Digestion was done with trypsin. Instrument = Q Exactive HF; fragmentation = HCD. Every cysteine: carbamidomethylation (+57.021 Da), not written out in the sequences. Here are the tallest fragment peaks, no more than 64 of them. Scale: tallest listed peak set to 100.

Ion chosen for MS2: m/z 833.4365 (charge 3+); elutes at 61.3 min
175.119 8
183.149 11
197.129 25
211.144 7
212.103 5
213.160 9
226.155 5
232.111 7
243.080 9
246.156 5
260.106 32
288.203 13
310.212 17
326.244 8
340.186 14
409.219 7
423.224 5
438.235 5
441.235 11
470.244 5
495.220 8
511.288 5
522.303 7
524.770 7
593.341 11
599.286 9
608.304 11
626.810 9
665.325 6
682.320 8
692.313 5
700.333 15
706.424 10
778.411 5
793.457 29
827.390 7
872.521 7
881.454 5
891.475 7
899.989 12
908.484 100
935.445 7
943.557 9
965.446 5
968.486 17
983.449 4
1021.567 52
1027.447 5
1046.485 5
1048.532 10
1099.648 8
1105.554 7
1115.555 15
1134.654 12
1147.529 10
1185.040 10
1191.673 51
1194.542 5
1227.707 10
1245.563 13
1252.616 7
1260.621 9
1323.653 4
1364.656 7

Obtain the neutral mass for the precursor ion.
2497.288 Da, the result of (m/z minus 1.00728) times 3.

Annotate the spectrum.
175.119 = y1 | 246.156 = y2 | 409.219 = y3 | 522.303 = y4 | 593.341 = y5 | 706.424 = y6 | 793.457 = y7 | 908.484 = y8 | 1021.567 = y9 | 511.288 = y9(2+) | 1134.654 = y10 | 1191.673 = y11 | 899.989 = y17(2+) | 260.106 = b2 | 470.244 = b4 | 599.286 = b5 | 700.333 = b6 | 983.449 = b9 | 1194.542 = b11 | 1364.656 = b13 | 682.320 = b6-18 | 965.446 = b9-18 | 232.111 = a2 | 183.149 = int(PI-28) | 211.144 = int(PI) | 212.103 = int(PN) | 340.186 = int(PIE) | 441.235 = int(PIET) | 495.220 = int(PEGPN) | 608.304 = int(PEGPNI)

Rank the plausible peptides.
VCPIETPEGPNIGLIN[Deamidated]SLALYAR - confident, 99%

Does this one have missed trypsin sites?
Zero.

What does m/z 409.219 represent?
It is y3 at m/z 409.219: the last 3 residues (YAR), charge 1+.

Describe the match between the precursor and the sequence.
Theoretical m/z 833.4368; mass error -0.4 ppm.